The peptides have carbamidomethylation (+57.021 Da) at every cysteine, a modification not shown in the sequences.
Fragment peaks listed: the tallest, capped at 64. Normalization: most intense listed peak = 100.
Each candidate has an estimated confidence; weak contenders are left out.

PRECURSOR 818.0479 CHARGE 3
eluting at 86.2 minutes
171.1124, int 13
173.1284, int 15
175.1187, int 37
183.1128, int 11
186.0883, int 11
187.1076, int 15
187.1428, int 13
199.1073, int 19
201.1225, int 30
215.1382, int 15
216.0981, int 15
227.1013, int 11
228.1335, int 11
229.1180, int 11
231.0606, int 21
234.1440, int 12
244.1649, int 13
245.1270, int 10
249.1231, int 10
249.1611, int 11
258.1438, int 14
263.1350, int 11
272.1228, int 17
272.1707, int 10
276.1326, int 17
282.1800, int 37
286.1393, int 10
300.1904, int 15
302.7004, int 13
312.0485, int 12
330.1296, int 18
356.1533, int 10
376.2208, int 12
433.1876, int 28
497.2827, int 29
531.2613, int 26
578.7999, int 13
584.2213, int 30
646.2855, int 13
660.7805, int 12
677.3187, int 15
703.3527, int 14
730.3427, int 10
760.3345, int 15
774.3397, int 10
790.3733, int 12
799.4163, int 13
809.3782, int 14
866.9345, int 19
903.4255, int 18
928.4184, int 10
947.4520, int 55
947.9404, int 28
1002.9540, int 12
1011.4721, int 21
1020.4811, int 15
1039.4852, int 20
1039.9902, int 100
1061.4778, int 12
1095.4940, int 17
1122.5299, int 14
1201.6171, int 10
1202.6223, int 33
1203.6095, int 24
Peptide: TGSQGQCTQ[+0.9840]VRVEFINDQNNR (low, 60%); alternatively TGSQGQ[+0.9840]CTQVRVEFINDQNNR (very low, 25%)
Source protein: Small ribosomal subunit protein eS28 (rps-28, Q95Y04)
Residues: 16-36
Organism: Caenorhabditis elegans
Fragment ions (best match):
y1: 175.1187
y4: 531.2613
y5: 646.2855
y6: 760.3345
y8: 1020.4811
y15 2+: 947.4520
y16 2+: 1011.4721
y17 2+: 1039.9902
b14 2+: 790.3733
y16-NH3 2+: 1002.9540
y18-NH3 2+: 1095.4940
b4-H2O: 356.1533

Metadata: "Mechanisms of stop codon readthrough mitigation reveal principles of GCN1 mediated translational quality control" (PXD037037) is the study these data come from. Species listed for the study: Caenorhabditis elegans and Homo sapiens. Protein cleavage by trypsin. The mass spectrometer used was Q Exactive HF, with HCD as the fragmentation method.